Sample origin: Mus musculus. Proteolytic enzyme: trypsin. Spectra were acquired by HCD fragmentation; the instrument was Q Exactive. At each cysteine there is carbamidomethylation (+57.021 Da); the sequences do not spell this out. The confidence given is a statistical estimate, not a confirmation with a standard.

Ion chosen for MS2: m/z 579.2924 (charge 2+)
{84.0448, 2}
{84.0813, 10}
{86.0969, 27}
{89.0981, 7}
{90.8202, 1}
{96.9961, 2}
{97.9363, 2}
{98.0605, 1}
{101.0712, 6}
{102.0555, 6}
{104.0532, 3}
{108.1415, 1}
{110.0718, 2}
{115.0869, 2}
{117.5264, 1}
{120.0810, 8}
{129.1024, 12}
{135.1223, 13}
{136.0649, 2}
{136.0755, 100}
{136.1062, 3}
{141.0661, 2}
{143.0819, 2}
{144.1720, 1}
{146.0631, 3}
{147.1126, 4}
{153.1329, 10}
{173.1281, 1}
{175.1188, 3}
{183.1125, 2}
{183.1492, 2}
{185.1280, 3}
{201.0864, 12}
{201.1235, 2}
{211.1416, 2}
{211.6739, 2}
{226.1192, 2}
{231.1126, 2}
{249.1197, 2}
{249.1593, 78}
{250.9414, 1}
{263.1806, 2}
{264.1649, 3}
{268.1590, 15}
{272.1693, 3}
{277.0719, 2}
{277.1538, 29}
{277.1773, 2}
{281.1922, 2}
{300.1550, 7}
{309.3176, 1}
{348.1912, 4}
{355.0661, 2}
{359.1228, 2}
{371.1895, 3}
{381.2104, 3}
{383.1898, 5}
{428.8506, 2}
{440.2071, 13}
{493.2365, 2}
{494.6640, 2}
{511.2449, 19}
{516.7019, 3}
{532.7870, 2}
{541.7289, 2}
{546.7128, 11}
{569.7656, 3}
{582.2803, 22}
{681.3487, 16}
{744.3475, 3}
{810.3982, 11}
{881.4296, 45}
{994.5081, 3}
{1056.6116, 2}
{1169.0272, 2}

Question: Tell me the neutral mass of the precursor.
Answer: Multiplying (m/z − 1.00728) by 2 gives a neutral mass of 1156.570 Da.

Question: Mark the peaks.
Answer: 136.0755 (imm(Y)), 249.1593 (a2), 881.4296 (y9), 277.1538 (b2), 86.0969 (imm(L/I)), 582.2803 (y6), 511.2449 (y5), 681.3487 (y7), 268.1590 (y2), 135.1223 (y1-18), 440.2071 (y4), 201.0864 (internal AE), 810.3982 (y8), 153.1329 (y1), 300.1550 (internal AEV), 102.0555 (imm(E)), 383.1898 (y3), 348.1912 (b3), 994.5081 (y10), 185.1280 (internal LA), 371.1895 (internal AEVA), 136.1062 (y1-17), 84.0448 (imm(E-18)), 143.0819 (internal AA), 493.2365 (y5-18), 115.0869 (internal AA-28)

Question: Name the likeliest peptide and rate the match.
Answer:
* YLAEVAAGDDK(+6), probability 99%